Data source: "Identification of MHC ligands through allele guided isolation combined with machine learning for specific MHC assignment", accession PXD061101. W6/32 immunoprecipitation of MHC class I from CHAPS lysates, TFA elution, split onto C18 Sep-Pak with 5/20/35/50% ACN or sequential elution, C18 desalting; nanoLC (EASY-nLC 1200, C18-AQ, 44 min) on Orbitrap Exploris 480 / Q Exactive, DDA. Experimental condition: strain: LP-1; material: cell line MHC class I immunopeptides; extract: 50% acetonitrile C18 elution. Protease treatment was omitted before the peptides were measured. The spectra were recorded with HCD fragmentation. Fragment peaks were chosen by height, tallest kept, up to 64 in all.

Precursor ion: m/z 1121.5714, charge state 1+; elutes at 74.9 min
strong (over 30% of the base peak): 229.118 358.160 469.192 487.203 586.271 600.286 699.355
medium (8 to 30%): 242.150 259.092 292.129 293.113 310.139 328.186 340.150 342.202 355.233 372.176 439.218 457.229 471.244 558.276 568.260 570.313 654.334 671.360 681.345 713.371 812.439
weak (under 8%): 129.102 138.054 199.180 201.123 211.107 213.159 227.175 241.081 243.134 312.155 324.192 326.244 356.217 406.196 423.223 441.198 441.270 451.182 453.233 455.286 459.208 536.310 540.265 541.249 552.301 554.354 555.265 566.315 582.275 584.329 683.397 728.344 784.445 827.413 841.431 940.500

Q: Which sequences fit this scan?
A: EEVEVILQY (confidence 0.99)

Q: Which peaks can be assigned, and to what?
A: 310.139 is y2+ | 423.223 is y3+ | 536.310 is y4+ | 259.092 is b2+ | 358.160 is b3+ | 487.203 is b4+ | 586.271 is b5+ | 699.355 is b6+ | 812.439 is b7+ | 940.500 is b8+ | 292.129 is y2-H2O+ | 469.192 is b4-H2O+ | 568.260 is b5-H2O+ | 681.345 is b6-H2O+ | 459.208 is a4+ | 558.276 is a5+ | 671.360 is a6+ | 784.445 is a7+ | 199.180 is int IL-CO | 201.123 is int EV-CO | 211.107 is int EV-H2O | 213.159 is int VI | 227.175 is int IL | 229.118 is int EV | 242.150 is int LQ | 324.192 is int EVI-H2O | 326.244 is int VIL | 328.186 is int VEV | 342.202 is int EVI | 355.233 is int ILQ | 441.270 is int VEVI | 455.286 is int EVIL | 457.229 is int EVEV

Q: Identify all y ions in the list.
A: y2, y3 and y4.